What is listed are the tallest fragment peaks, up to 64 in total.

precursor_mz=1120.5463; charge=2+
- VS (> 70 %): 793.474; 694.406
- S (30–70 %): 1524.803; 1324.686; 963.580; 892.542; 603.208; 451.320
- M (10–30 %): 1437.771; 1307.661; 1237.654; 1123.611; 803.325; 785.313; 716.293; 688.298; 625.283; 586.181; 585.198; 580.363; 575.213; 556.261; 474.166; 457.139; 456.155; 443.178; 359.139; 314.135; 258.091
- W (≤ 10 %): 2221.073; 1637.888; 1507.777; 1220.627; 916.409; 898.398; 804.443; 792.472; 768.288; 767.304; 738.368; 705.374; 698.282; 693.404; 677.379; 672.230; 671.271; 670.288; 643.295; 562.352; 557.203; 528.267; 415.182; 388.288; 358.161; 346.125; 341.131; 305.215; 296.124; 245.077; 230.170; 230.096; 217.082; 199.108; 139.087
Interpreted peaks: 199.108 internal PT, 217.082 internal TD, 230.096 a2, 245.077 internal DE, 258.091 b2, 296.124 internal PTD-H2O, 305.215 intact tag, 314.135 internal PTD, 341.131 b3-H2O, 346.125 internal TDE, 358.161 internal DEL, 359.139 b3, 443.178 internal PTDE, 451.320 y1, 456.155 b4-H2O, 474.166 b4, 556.261 internal PTDEL, 562.352 y2-H2O, 575.213 a5, 580.363 y2, 585.198 b5-H2O, 603.208 b5, 643.295 internal PTDELS, 677.379 y3-NH3, 688.298 a6, 694.406 y3, 698.282 b6-H2O, 716.293 b6, 785.313 b7-H2O, 793.474 y4, 803.325 b7, 892.542 y5, 898.398 b8-H2O, 916.409 b8, 963.580 y6, 1123.611 y7, 1220.627 y8-NH3, 1237.654 y8, 1307.661 y9-NH3, 1324.686 y9, 1437.771 y10, 1507.777 y11-NH3, 1524.803 y11, 1637.888 y12
Peptide candidates:
- C[+57.0215]PTDELSLSNC[+57.0215]AVVNEK[+304.2071] 99%
Molecular formula: C86[13C]7H155N23[15N]2O34S2 | Mass error: -0.2 ppm | Intensity explained: 88% | Bonds covered: 15 of 16 | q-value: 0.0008 | From protein: Vesicle-fusing ATPase (Nsf, Q9QUL6) | Protein positions: 11-27 | Protein's organism: Rattus norvegicus | Observed mass: 2239.078 Da

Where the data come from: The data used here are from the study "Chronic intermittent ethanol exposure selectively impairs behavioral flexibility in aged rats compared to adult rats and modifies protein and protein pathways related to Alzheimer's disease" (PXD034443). Sample source (organism): Rattus norvegicus. Sample details: material: hippocampus; time: young adult (8 weeks old at start); tmt mix: ethanol gavage and water gavage rats; fraction: 10. The digestion used trypsin. What were the spectra measured on? Q Exactive HF.